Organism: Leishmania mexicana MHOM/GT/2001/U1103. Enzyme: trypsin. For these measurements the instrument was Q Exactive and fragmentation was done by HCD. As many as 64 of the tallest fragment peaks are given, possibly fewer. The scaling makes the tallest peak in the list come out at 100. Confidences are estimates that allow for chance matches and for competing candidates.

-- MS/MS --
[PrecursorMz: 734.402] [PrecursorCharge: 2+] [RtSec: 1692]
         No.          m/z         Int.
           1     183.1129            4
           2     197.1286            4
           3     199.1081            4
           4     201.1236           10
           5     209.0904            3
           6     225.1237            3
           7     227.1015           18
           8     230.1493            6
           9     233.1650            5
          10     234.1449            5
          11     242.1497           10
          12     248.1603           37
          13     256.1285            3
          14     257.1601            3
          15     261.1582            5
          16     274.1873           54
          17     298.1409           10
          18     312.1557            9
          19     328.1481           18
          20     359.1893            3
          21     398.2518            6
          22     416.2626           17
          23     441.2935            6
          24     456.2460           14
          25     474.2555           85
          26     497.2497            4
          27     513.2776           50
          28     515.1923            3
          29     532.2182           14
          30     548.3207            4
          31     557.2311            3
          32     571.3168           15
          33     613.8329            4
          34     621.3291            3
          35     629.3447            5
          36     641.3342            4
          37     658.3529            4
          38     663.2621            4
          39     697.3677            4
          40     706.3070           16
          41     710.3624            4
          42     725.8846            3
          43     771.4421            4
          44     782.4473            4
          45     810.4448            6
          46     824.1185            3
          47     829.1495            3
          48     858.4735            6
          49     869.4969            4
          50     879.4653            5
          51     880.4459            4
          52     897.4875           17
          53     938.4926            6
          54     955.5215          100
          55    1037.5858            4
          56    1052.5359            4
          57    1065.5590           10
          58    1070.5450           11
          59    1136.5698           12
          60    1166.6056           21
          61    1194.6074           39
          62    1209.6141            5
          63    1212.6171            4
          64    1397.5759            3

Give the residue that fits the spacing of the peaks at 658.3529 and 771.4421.
Gap: 113.0892 | Match: leucine or isoleucine (L/I) | Residue mass: 113.0841

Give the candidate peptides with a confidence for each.
IQRDPSLSPAEVR - very strong

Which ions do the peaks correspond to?
y(2) (274.1873); y(5) (571.3168); y(6) (658.3529); y(7) (771.4421); y(8) (858.4735); y(9) (955.5215); y(10) (1070.5450); y(11)^2 (613.8329); b(2) (242.1497); b(3) (398.2518); b(4) (513.2776); b(6) (697.3677); b(7) (810.4448); b(8) (897.4875); b(10) (1065.5590); b(11) (1194.6074); y(2)-NH3 (257.1601); y(6)-NH3 (641.3342); y(9)-NH3 (938.4926); y(10)-H2O (1052.5359); y(11)-NH3 (1209.6141); b(2)-NH3 (225.1237); b(8)-H2O (879.4653); b(8)-NH3 (880.4459); a(7) (782.4473); parent-NH3^2 (725.8846); int. SL-H2O (183.1129); int. SL (201.1236); int. SPA (256.1285); int. PAE (298.1409); int. QRDP (497.2497)

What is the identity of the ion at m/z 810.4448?
m/z 810.4448 = b(7); the first 7 residues (IQRDPSL), charge 1+.

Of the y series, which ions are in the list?
y2, y5, y6, y7, y8, y9, y10 and y11.

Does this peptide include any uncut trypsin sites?
Yes, 1; the enzyme did not cut after R3.

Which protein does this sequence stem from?
IQ motif and ubiquitin-like domain-containing protein (LMXM_22_0900, E9AVS2), residues 663 to 675.